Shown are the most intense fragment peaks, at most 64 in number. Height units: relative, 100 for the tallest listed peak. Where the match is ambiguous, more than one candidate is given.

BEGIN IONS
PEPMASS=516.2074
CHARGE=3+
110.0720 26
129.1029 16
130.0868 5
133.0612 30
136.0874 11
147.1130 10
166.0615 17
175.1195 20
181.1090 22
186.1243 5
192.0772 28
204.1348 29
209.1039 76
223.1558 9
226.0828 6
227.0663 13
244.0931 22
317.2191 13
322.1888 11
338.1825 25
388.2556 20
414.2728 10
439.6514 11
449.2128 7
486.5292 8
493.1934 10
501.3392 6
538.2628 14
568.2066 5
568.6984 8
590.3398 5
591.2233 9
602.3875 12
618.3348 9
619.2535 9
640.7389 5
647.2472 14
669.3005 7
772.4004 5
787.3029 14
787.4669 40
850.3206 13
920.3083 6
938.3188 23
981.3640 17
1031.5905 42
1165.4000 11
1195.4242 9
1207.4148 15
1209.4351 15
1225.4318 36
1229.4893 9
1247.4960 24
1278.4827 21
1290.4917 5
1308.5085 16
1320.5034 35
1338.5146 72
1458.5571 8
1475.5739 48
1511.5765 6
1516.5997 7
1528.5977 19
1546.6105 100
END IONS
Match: AHIASEAC[+57.0215]MAEYR and a calcium ion in place of two protons (+37.947 Da), position not fixed by the fragments (prob. 90%)
Protein match: Biotin carboxylase (SMACR_09567, A0A8S8ZG96); Residues: 581-593; Organism: Sordaria macrospora
Interpreted peaks:
110.0720 → imm(H)
175.1195 → y1
181.1090 → a2
209.1039 → b2
322.1888 → b3
338.1825 → y2
449.2128 → y3-H2O
538.2628 → y4
568.6984 → y9-H2O(2+)
619.2535 → a6
647.2472 → b6
669.3005 → y5
1207.4148 → y10-H2O
1209.4351 → b11
1225.4318 → y10
1320.5034 → y11-H2O
1338.5146 → y11
1458.5571 → y12-NH3
1475.5739 → y12
1546.6105 → parent

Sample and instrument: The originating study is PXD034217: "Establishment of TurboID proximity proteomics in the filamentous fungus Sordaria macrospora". Sample origin: Sordaria macrospora. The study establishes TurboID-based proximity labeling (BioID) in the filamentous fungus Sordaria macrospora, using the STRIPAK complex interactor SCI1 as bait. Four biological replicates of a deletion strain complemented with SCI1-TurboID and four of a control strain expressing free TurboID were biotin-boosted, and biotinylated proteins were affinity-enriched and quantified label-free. Recorded for this sample: material: mycelium; medium: Sordaria Westergaard's medium with 50 nM biotin and 40 mg/L arginine; time: 4 days growth; treatment: biotin boost 10 µM, 30 min; extract: biotin affinity purification (Strep-Tactin). Cleaved with trypsin. The measurements were made on Q Exactive HF. Note that fragments of known charge are reported as if singly charged.